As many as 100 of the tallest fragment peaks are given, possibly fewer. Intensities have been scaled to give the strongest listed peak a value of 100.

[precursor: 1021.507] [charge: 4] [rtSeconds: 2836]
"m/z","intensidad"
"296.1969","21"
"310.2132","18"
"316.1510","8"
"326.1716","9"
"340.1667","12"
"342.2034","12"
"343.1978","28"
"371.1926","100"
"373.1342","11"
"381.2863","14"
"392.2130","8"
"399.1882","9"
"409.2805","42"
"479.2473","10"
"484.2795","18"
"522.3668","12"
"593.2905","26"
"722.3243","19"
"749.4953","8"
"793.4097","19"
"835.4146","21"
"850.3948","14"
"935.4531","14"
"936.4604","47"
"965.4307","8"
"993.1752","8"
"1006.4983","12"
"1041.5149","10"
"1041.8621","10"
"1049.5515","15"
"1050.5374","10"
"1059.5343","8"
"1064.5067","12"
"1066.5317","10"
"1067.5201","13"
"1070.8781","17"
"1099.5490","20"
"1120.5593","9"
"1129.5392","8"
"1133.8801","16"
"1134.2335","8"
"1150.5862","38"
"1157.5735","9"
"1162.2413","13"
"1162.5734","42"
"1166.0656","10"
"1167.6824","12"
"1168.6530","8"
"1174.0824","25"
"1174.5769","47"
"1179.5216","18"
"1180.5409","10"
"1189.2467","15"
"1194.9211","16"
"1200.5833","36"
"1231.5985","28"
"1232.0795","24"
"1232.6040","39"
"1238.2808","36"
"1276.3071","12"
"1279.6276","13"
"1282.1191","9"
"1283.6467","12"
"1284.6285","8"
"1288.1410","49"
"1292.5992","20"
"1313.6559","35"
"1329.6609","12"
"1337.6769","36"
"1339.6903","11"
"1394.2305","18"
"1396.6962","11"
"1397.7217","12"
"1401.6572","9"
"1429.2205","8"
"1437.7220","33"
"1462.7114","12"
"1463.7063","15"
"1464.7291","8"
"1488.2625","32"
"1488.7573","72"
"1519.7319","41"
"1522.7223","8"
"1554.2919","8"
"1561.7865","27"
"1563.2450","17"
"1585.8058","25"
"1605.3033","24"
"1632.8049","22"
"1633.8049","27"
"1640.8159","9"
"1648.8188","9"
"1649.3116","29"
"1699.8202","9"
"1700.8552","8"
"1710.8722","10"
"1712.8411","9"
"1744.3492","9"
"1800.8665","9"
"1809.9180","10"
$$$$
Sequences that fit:
#1 DAAIIDSTSSFTSLVLDNVNRYDSGKYTLTLENSSGTK (0.99)
Chemical formula: C175H280N46O66 | Monoisotopic mass: 4081.9968 Da
Assignments: 371.19 (b4), 1488.76 (y27²⁺ 13C), 1288.14 (y23²⁺), 1174.58 (y21²⁺ 13C), 936.46 (y9), 1162.57 (y32³⁺ 13C), 1150.59 (y11), 1337.68 (y24²⁺), 1200.58 (y33³⁺), 1238.28 (y34³⁺), 1313.66 (y12), 1437.72 (y26²⁺), 1488.26 (y27²⁺), 1649.31 (y30²⁺ 13C), 1231.60 (y22²⁺), 343.20 (a4), 1561.79 (y28²⁺), 593.29 (y6), 1585.81 (y15), 1174.08 (y21²⁺), 1605.30 (y29²⁺), 835.41 (y8), 1099.55 (y30³⁺), 722.32 (y7), 793.41 (y15²⁺), 484.28 (b5), 1394.23 (y25²⁺), 1049.55 (y10), 1067.52 (y19²⁺), 1279.63 (y23-NH3²⁺), 1162.24 (y32³⁺), 342.20 (IID internal), 479.25 (y5), 1041.51 (y28³⁺), 1648.82 (y30²⁺), 392.21 (y4), 1284.63 (b24-NH3²⁺), 1429.22 (y26-NH3²⁺), 1700.86 (y16), 316.15 (IDS internal)

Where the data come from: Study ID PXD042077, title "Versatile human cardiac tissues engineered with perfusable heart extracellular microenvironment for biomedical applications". Sample organism: Sus scrofa domesticus. Conditions of this sample: material: decellularized heart extracellular matrix hydrogel. Protein cleavage by trypsin. Precursors were fragmented using HCD; instrument: Q Exactive HF.